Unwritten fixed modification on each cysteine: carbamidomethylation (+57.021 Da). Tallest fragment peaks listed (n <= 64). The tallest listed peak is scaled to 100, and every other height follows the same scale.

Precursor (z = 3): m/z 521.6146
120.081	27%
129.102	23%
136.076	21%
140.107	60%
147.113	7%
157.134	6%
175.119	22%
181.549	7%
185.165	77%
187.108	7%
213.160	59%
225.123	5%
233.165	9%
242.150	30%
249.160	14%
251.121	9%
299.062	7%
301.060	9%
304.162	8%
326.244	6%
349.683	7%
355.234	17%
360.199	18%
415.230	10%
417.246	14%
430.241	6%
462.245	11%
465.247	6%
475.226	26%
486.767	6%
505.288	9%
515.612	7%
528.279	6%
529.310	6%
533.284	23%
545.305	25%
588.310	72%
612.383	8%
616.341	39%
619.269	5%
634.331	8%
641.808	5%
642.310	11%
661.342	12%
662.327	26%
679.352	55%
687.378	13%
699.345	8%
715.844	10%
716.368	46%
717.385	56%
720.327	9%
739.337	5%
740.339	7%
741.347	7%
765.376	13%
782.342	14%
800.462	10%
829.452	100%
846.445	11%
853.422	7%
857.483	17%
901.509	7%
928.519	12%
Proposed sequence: RASFAEK[Propionyl]TAQLER (confidence 0.90)
PTMs: propionylation on K7
Monoisotopic mass: 1561.8213 Da
Precursor mass error: +0.5 ppm
Share of listed intensity explained: 25%
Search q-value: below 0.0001
Protein's organism: Homo sapiens
Residues whose order the peaks leave open: R1-F4
Labelled peaks: y1 = 175.119 | y2 = 304.162 | y3 = 417.246 | y4 = 545.305 | y5 = 616.341 | y6 = 717.385 | y7 = 901.509 | b4 = 462.245 | b5 = 533.284 | b6 = 662.327 | b7 = 846.445 | y4-NH3 = 528.279 | b8-H2O²⁺ = 465.247 | a5 = 505.288 | a6 = 634.331 | precursor-H2O³⁺ = 515.612 | imm(F) = 120.081

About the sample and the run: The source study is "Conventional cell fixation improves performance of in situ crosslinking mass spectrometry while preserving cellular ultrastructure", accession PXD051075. Species listed for the study: Escherichia coli and Homo sapiens. Digested with trypsin. MS/MS on Orbitrap Eclipse, fragmentation by HCD.